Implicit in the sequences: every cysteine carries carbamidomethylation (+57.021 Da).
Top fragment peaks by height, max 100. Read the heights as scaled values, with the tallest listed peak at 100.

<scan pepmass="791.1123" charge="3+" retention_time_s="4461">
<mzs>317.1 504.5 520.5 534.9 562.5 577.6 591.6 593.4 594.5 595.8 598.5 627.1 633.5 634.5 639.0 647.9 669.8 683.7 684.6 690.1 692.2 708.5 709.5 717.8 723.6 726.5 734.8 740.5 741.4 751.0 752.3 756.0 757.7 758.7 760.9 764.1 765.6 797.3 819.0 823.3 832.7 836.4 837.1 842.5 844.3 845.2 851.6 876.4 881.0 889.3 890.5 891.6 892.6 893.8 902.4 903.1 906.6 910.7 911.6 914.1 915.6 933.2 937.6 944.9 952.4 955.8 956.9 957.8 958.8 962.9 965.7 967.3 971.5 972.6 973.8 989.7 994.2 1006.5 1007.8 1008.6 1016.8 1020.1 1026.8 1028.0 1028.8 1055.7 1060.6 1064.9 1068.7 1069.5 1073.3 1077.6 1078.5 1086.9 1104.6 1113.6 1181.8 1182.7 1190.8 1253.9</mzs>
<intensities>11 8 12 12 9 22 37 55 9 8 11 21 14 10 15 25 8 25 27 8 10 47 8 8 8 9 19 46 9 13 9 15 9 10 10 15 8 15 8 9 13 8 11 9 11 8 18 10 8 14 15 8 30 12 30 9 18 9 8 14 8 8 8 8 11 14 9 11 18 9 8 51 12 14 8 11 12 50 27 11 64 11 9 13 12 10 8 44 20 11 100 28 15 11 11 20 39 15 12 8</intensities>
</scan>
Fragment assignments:
* 1073.3 = y19 2+
* 1016.8 = y18 2+
* 593.4 = y5
* 967.3 = y17 2+
* 1006.5 = y9
* 708.5 = y6
* 740.5 = b13 2+
* 1181.8 = b10
* 591.6 = b10 2+
* 892.6 = y8
* 1077.6 = y10
* 683.7 = b12 2+ or b6
* 647.9 = b11 2+
* 1068.7 = b9
* 1182.7 = b10 isotope
* 1078.5 = y10 isotope
* 797.3 = b14 2+ or b7
* 832.7 = b15 2+
* 1028.0 = b18 2+
* 1190.8 = y11
* 534.9 = b9 2+
* 317.1 = y3
* 1069.5 = b9 isotope
* 594.5 = y5 isotope
* 1060.6 = y10-NH3
* 881.0 = b16-H2O 2+
* 709.5 = y6 isotope
Interpretation: ILLVEDNRDILANLADYLGLK, probability 99%
Mods: none | Cleavages seen: 11 of 20 | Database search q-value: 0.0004 | Measured neutral mass: 2370.315 Da | Order taken from the database: E5-D9, L14-A15, Y17-L18, G19-K21

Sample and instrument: The digesting enzyme was trypsin. Fragment m/z values are accurate only to about 0.5.